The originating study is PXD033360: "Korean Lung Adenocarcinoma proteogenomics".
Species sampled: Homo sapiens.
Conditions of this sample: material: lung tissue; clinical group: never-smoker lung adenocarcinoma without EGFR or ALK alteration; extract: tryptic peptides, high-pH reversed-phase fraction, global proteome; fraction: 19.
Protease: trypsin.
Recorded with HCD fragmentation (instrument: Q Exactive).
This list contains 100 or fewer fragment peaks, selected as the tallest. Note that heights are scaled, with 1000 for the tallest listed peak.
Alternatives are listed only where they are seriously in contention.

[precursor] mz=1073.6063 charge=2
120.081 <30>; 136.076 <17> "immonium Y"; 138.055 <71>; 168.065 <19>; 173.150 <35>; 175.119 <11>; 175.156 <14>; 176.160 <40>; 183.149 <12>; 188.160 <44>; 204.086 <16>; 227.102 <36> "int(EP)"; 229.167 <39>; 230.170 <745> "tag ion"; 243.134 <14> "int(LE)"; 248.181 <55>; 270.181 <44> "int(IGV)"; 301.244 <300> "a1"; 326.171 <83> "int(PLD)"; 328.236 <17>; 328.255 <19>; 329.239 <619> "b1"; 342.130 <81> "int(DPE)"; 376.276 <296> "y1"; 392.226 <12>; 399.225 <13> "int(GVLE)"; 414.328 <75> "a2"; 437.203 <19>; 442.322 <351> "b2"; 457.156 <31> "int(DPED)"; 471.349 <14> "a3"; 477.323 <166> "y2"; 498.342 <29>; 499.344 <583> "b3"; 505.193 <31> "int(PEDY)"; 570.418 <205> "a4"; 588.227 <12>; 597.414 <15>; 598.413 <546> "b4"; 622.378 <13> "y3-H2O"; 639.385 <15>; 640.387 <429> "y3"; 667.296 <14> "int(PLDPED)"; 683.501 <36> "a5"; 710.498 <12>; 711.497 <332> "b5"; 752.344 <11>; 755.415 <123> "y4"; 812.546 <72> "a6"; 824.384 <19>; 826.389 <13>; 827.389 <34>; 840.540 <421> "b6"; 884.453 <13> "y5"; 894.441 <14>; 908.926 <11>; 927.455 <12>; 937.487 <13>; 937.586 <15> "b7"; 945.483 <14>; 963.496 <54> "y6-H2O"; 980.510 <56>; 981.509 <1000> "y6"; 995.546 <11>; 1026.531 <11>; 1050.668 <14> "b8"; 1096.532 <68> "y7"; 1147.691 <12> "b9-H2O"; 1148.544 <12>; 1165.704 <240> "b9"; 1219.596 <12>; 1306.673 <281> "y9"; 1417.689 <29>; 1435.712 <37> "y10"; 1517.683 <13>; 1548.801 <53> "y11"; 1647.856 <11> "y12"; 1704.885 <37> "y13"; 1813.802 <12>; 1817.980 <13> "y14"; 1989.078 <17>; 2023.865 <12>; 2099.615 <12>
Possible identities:
- (+229.16)-VIGVLEPLDPEDYTK(+229.16), near certain, 99%
Mods: a TMT 6/10/11-plex tag on the N-terminus and a TMT 6/10/11-plex tag on K15; Monoisotopic mass: 2145.1975 Da; Backbone bonds with an ion: 14 of 14; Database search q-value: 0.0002; Protein match: Elongation factor G, mitochondrial (GFM1, Q96RP9); Residues: 552-566